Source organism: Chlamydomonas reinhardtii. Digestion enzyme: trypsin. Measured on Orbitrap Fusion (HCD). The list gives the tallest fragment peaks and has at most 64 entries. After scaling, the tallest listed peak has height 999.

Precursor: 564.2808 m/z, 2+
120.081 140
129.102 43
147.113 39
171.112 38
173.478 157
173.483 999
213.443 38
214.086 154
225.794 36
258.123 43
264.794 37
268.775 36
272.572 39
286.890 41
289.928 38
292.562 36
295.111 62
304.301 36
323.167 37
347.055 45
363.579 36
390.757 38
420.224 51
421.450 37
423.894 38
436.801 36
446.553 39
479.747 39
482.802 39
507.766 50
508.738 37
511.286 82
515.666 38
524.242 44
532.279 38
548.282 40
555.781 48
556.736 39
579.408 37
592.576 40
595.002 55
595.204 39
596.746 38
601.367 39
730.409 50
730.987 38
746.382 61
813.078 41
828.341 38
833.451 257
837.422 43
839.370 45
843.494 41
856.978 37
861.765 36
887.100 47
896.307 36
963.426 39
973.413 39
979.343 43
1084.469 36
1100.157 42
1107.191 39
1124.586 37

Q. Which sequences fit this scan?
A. FM(+15.99)SVVQSWK [0.99]

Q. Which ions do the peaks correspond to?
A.
147.113	y1
420.224	y3
548.282	y4
833.451	y7
295.111	b2
129.102	y1-18
532.279	precursor-64^2
120.081	immonium F

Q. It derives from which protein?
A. Ubiquitin thioesterase (CHLRE_10g441500v5, A8IIC5), residues 112 to 120.

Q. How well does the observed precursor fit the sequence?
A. The m/z should be 564.2813 in theory, so the error is -0.9 ppm.

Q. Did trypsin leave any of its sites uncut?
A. None were missed.